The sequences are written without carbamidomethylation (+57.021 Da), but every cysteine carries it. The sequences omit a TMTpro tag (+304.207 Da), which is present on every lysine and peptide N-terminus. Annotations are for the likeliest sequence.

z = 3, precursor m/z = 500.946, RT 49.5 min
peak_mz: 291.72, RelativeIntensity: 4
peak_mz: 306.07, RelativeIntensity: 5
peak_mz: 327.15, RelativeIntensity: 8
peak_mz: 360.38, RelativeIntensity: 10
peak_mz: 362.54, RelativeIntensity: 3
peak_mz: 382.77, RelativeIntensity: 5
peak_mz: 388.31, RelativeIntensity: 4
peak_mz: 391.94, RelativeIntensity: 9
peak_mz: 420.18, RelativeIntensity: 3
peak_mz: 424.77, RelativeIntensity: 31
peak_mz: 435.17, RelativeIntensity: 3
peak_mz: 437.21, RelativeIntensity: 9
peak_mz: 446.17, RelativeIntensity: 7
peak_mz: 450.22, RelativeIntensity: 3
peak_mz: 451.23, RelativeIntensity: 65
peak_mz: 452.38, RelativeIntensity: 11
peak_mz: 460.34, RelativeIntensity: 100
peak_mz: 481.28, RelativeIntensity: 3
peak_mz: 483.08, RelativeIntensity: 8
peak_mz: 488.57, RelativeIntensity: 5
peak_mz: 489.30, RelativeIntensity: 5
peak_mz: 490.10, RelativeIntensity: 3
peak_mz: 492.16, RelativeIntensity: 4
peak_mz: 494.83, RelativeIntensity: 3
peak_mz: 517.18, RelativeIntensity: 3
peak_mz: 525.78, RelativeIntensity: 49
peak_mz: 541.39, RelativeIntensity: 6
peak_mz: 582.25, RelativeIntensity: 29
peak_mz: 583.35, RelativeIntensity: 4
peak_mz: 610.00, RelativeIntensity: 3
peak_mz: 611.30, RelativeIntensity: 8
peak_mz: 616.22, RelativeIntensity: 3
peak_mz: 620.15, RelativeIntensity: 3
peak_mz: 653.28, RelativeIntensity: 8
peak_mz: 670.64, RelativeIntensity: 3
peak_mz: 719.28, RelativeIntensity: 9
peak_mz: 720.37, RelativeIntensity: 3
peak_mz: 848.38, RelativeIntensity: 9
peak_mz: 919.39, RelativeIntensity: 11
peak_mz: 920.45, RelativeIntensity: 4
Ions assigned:
- y1+ +K, 451.23
- y2+ +M, 582.25
- y2++, 291.72
- y3+ +A, 653.28
- y3++, 327.15
- y4++ +E, 391.94
- b3+ +EDA, 620.15
- b4+ +V, 719.28
- b4++, 360.38
- b5+ +E, 848.38
- b5++, 424.77
- b6+ +A, 919.39
- b6++, 460.34
- b7++ +M, 525.78
- y1+ M+1, 452.38
- y2+ M+1, 583.35
- b4+ M+1, 720.37
- b6+ M+1, 920.45
Candidate peptides: {"EDAVEAMK": 0.99}
Mods: only the fixed ones; Monoisotopic mass: 1499.8151 Da; Share of listed intensity explained: 79%; Cleavages seen: 5 of 7; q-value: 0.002; Neutral mass: 1499.816 Da; Order not shown by the fragments: E1-A3

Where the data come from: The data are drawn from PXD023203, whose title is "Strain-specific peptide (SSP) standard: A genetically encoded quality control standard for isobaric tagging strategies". Species of origin: Mus musculus. Proteolytic enzyme: trypsin. The instrument in this experiment was Orbitrap Eclipse; ions were fragmented by CID. Fragment masses are of low resolution, good to about 0.5 m/z.